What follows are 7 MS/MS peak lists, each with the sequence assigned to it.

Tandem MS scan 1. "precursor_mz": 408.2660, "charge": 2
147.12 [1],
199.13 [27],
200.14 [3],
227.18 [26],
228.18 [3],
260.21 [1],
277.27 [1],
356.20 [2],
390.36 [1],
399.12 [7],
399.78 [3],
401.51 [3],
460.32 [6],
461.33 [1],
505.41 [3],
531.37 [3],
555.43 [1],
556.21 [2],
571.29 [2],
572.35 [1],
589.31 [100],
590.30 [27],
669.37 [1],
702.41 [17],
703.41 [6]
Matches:
* ILETVLK	0.95
Labelled peaks: y(1) 147.12, y(2) 260.21, y(4) 460.32, y(5) 589.31, y(6) 702.41, b(2) 227.18, b(3) 356.20, b(6) 669.37, a(2) 199.13, p-H2O²⁺ 399.12, y(4) iso1 461.33, y(5) iso1 590.30, y(6) iso1 703.41

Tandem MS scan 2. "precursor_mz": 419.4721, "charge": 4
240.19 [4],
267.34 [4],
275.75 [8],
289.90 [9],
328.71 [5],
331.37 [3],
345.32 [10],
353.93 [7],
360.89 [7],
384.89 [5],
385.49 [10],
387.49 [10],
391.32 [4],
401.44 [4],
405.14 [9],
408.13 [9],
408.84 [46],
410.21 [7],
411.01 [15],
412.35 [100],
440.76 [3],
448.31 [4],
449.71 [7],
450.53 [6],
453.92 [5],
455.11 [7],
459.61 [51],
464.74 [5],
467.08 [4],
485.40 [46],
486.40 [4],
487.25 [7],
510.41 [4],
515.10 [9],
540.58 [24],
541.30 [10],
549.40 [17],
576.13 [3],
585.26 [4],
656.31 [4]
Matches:
* KHQALQAEIAGHESR	0.99
From protein: Spectrin alpha chain (CGI_10025721, K1R401)
Labelled peaks: y(3) 391.32, y(5) 585.26, y(6) 656.31, y(7)²⁺ 385.49, y(8)²⁺ 449.71, y(9)²⁺ 485.40, y(10)²⁺ 549.40, b(5)²⁺ 289.90, b(8)²⁺ 453.92

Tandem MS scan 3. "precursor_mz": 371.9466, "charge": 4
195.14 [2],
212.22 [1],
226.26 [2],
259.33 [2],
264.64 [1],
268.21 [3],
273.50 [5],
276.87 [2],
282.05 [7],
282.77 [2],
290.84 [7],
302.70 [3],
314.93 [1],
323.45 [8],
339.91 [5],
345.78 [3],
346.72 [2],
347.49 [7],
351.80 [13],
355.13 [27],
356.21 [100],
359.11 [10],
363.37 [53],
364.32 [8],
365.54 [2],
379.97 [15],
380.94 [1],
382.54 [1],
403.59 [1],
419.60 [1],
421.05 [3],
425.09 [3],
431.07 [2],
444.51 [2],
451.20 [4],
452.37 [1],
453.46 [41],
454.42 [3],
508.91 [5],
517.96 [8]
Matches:
* GHQQEM[Oxidation]LTQIRK	0.98
Labelled peaks: y(5)²⁺ 323.45, y(6)²⁺ 379.97, y(7)²⁺ 453.46, y(8)²⁺ 517.96, b(4) 451.20, b(6)-H2O²⁺ 355.13, b(4) iso1 452.37

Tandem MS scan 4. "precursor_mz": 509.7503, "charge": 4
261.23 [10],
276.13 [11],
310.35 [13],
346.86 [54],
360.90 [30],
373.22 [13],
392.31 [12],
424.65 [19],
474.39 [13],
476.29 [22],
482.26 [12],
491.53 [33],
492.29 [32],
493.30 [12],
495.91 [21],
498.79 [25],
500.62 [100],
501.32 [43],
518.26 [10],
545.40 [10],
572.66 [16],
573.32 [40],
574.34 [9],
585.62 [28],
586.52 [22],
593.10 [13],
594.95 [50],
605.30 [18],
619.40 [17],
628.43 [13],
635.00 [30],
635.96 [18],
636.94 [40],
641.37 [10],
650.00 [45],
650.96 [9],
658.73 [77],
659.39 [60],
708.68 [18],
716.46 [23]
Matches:
* EAFLSGDQVDGDNVESLIK	0.90
Labelled peaks: y(3) 373.22, y(10)²⁺ 545.40, y(11)²⁺ 594.95, y(12)²⁺ 658.73, y(13)²⁺ 716.46, b(6) 605.30, b(9)²⁺ 474.39

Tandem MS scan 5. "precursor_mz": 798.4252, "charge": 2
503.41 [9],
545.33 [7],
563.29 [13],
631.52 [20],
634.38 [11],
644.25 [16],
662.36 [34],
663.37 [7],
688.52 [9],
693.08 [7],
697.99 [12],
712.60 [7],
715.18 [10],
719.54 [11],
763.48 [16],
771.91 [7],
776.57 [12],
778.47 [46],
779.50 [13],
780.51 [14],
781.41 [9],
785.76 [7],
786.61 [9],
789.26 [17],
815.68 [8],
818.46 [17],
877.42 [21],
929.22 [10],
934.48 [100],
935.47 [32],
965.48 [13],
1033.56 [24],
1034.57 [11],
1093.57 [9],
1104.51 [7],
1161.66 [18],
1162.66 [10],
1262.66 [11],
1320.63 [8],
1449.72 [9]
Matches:
* GYITGAVGVFQQVEK	0.99
Labelled peaks: y(4) 503.41, y(6) 778.47, y(7) 877.42, y(8) 934.48, y(9) 1033.56, y(10) 1104.51, y(11) 1161.66, y(12) 1262.66, y(13)²⁺ 688.52, b(6) 563.29, b(7) 662.36, b(9) 818.46, b(10) 965.48, b(11) 1093.57, b(13) 1320.63, b(14) 1449.72, b(6)-H2O 545.33, b(7)-H2O 644.25, a(7) 634.38, p-H2O²⁺ 789.26, b(7) iso1 663.37, y(6) iso1 779.50, y(8) iso1 935.47, y(9) iso1 1034.57, y(11) iso1 1162.66

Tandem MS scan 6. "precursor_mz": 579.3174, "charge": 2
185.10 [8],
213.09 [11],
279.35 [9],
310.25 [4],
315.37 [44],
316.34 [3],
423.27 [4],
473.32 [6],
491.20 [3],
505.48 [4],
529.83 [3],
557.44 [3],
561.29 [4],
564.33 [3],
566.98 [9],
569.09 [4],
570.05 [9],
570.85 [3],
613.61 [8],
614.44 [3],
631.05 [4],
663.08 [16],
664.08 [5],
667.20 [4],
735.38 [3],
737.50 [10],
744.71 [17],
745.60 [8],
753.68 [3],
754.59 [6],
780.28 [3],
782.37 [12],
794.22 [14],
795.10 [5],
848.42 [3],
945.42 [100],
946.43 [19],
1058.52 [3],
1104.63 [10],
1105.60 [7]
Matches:
* VLYDMIIYK	0.99
From protein: CAF17 C-terminal domain-containing protein (A0A8W8ILY7)
Labelled peaks: y(2) 310.25, y(3) 423.27, y(5) 667.20, y(6) 782.37, y(7) 945.42, y(8) 1058.52, y(8)²⁺ 529.83, b(2) 213.09, b(4) 491.20, b(6) 735.38, b(7) 848.42, a(2) 185.10, p-H2O²⁺ 570.05, y(7) iso1 946.43

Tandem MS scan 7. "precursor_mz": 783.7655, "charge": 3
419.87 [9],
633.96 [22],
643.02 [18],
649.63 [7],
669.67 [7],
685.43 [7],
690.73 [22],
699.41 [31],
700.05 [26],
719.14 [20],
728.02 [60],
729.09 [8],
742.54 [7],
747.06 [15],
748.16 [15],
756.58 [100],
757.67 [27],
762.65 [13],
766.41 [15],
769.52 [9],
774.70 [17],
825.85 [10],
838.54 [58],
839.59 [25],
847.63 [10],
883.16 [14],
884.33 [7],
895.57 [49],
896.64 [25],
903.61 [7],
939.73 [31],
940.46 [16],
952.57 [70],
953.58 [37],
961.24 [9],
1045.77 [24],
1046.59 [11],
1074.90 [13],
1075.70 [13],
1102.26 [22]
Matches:
* GDNDILHYVVSALGGPPTALVIK	0.90
Labelled peaks: y(8) 838.54, y(8)²⁺ 419.87, y(9) 895.57, y(10) 952.57, b(12)²⁺ 643.02, b(13)²⁺ 699.41, b(14)²⁺ 728.02, b(15)²⁺ 756.58, b(19)²⁺ 939.73, b(21)²⁺ 1045.77, b(22)²⁺ 1102.26, b(12)-H2O²⁺ 633.96, y(8) iso1 839.59, y(9) iso1 896.64, y(10) iso1 953.58

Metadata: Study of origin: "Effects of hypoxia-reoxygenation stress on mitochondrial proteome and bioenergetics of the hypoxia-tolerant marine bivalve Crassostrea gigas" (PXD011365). organism=Magallana gigas. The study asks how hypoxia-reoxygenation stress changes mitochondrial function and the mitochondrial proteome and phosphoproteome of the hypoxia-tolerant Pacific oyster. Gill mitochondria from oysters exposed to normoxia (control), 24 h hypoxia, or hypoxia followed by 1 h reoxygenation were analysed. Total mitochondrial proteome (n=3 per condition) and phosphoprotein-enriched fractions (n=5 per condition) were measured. Protease for the digest: trypsin. Fragment masses are of low resolution, good to about 0.5 m/z.